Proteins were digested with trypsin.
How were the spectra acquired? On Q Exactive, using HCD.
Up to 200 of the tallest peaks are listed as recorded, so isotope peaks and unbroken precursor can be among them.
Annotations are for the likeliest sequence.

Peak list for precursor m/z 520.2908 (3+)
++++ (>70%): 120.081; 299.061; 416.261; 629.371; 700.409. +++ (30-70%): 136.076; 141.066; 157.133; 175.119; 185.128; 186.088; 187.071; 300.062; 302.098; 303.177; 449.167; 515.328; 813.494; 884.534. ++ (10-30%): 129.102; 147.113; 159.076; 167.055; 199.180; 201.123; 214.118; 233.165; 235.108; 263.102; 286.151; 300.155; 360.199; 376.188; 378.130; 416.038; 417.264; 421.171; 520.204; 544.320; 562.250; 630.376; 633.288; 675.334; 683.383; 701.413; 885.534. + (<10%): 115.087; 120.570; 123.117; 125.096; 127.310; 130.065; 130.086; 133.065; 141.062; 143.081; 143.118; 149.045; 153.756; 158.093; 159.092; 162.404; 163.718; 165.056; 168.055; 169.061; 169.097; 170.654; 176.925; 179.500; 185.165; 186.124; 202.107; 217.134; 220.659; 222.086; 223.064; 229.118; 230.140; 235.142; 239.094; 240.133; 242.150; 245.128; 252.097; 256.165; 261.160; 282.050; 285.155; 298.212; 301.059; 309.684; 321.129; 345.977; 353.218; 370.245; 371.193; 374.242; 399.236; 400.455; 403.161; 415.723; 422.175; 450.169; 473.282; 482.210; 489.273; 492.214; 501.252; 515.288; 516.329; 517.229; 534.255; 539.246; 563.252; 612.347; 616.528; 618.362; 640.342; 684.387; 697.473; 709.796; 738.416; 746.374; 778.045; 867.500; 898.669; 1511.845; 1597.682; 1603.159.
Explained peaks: 175.119 y1+; 303.177 y2+; 416.261 y3+; 515.328 y4+; 629.371 y5+; 700.409 y6+; 813.494 y7+; 884.534 y8+; 187.071 b2+; 302.098 b3+; 449.167 b4+; 562.250 b5+; 675.334 b6+; 746.374 b7+; 158.093 y1-NH3+; 286.151 y2-NH3+; 399.236 y3-NH3+; 612.347 y5-NH3+; 683.383 y6-NH3+; 867.500 y8-NH3+; 169.061 b2-H2O+; 159.076 a2+; 421.171 a4+; 534.255 a5+; 157.133 internal-IA-CO; 185.128 internal-IA; 186.088 internal-AN; 186.124 internal-NV-CO; 214.118 internal-NV; 233.165 internal-FI-CO; 235.108 internal-DF-CO; 242.150 internal-IQ; 256.165 internal-AIA; 261.160 internal-FI; 263.102 internal-DF; 285.155 internal-ANV; 298.212 internal-IIA; 374.242 internal-FII; 376.188 internal-DFI; 378.130 internal-DDF; 489.273 internal-DFII; 120.081 imm(F); 417.264 y3+ M+1; 422.175 a4+ M+1; 450.169 b4+ M+1; 516.329 y4+ M+1; 563.252 b5+ M+1; 630.376 y5+ M+1; 684.387 y6-NH3+ M+1; 701.413 y6+ M+1; 885.534 y8+ M+1
Sequence: ADDFIIAIANVIQR - high
Formula: C70H115N19O21
Calculated mass: 1557.8515 Da
Mass error: -0.6 ppm
Explained intensity: 65%
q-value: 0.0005
Observed mass: 1557.851 Da
Order taken from the database: A1-D2